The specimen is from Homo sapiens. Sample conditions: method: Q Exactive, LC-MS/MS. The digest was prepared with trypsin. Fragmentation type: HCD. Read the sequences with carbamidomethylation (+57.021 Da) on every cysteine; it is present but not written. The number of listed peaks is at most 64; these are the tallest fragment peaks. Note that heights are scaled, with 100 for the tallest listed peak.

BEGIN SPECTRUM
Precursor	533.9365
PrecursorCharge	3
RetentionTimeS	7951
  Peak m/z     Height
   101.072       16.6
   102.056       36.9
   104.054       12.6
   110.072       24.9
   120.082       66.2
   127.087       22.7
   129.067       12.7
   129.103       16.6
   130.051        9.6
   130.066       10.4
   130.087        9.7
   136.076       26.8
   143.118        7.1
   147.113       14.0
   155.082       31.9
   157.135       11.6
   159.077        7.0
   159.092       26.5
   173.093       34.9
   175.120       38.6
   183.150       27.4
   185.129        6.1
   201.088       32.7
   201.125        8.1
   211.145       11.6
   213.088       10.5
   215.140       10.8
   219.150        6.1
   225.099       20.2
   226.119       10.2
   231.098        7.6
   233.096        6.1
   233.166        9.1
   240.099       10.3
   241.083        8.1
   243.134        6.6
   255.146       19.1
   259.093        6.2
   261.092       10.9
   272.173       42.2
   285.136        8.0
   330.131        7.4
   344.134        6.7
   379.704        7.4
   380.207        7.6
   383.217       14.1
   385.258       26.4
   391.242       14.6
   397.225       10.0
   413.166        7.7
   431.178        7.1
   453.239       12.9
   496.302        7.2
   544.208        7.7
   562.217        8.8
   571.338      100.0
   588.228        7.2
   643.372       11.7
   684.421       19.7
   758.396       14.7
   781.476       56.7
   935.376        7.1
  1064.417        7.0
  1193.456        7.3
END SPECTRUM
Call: AEETMEQPLWIPR
Probability correct: 99%
Close rivals: n/a
Formula: C71H110N18O22S; Explained intensity: 57%; Backbone bonds with an ion: 10 of 12; Protein match: Platelet-activating factor acetylhydrolase 2, cytoplasmic (PAFAH2, Q99487); Location: 43-55; Organism: Homo sapiens; Order not shown by the fragments: A1-E2, E6-Q7
Fragment assignments: Q immonium = 101.072, E immonium = 102.056, M immonium = 104.054, W immonium = 159.092, a2 = 173.093, y1 = 175.120, int(PL-CO) = 183.150, b2 = 201.088, int(PL) = 211.145, int(ET-H2O) = 213.088, int(QP) = 226.119, int(ET) = 231.098, int(TM) = 233.096, int(EE-H2O) = 241.083, y2-NH3 = 255.146, int(EE) = 259.093, int(ME) = 261.092, y2 = 272.173, b3 = 330.131, y3 = 385.258, y6^2 = 391.242, int(PLW) = 397.225, b4-H2O = 413.166, b4 = 431.178, b5-H2O = 544.208, b5 = 562.217, y4 = 571.338, y5 = 684.421, y6 = 781.476